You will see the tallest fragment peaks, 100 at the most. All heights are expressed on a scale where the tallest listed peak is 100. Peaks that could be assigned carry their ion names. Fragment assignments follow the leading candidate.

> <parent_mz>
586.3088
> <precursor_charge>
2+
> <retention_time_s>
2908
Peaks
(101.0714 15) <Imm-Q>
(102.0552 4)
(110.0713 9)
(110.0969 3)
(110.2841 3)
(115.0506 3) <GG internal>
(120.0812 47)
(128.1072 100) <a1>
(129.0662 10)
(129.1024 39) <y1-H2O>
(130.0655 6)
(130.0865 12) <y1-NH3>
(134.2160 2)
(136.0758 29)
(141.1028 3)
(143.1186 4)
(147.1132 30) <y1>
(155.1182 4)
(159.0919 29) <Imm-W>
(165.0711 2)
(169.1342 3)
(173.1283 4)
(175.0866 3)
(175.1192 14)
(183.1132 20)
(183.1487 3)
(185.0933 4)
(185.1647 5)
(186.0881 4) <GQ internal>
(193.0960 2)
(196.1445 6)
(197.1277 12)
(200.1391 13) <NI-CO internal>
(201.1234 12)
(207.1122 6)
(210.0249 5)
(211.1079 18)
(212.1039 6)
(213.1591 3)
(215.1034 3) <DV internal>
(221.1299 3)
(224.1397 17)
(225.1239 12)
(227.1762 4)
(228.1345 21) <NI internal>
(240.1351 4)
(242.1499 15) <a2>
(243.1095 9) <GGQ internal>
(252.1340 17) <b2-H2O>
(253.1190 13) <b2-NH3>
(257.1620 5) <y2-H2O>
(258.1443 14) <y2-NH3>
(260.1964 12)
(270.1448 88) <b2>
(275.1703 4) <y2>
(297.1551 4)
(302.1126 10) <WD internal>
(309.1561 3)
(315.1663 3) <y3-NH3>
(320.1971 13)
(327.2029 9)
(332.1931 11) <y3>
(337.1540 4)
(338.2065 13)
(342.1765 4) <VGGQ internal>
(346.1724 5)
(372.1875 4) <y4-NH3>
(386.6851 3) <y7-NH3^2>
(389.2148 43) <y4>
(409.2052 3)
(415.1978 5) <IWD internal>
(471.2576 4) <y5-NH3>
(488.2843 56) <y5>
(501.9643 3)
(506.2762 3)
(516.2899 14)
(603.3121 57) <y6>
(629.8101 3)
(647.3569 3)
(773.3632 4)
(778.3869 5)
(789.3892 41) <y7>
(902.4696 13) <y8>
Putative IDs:
1) (+42.01)-LNIWDVGGQK [firm]
Mods: acetylation on the N-terminus | Formula: C53H82N14O16 | Calculated monoisotopic mass: 1170.6033 Da

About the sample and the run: Sample source (organism): Homo sapiens. Protein cleavage by trypsin. Fragmentation mode: HCD.